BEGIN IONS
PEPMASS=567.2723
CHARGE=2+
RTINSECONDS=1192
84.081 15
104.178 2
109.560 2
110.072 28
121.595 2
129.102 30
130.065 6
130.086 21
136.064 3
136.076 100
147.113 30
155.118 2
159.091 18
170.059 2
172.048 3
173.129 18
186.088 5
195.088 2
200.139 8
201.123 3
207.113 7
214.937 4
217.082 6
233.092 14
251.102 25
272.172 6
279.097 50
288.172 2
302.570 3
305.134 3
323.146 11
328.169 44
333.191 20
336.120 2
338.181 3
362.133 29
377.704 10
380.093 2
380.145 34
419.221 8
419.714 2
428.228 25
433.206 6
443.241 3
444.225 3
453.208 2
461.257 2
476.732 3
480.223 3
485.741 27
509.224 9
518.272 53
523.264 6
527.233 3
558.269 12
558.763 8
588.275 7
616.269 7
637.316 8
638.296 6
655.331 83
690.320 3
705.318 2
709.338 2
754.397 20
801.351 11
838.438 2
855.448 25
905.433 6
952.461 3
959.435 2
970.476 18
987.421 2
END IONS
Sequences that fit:
1) YDTVHGQWK (confidence 99%)
Chemical formula: C52H72N14O15; Calculated monoisotopic mass: 1132.5302 Da; Bond coverage: 7 of 8; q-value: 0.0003
Interpreted peaks: 84.081 [Imm-K-17]; 110.072 [Imm-H]; 129.102 [y1-18]; 130.086 [y1-17]; 136.076 [Imm-Y]; 147.113 [y1]; 159.091 [Imm-W]; 173.129 [internal TV-28]; 186.088 [internal GQ]; 195.088 [internal HG]; 201.123 [internal TV]; 217.082 [internal DT]; 251.102 [a2]; 279.097 [b2]; 323.146 [internal HGQ]; 328.169 [y5^2+]; 333.191 [y2]; 338.181 [internal TVH]; 362.133 [b3-18]; 377.704 [y6^2+]; 380.145 [b3]; 419.221 [y7-18^2+]; 419.714 [y7-17^2+]; 428.228 [y7^2+]; 443.241 [y3-18]; 444.225 [y3-17]; 453.208 [internal DTVH]; 476.732 [y8-18^2+]; 485.741 [y8^2+]; 509.224 [internal HGQW]; 518.272 [y4]; 558.269 [precursor-18^2+]; 558.763 [precursor-17^2+]; 588.275 [a5]; 616.269 [b5]; 638.296 [y5-17]; 655.331 [y5]; 754.397 [y6]; 801.351 [b7]; 855.448 [y7]; 952.461 [y8-18]; 959.435 [a8]; 970.476 [y8]; 987.421 [b8]

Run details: Sample details: organism: Frankia alni; strain: ACN14a. Protease: trypsin. Instrument of acquisition: Q Exactive HF.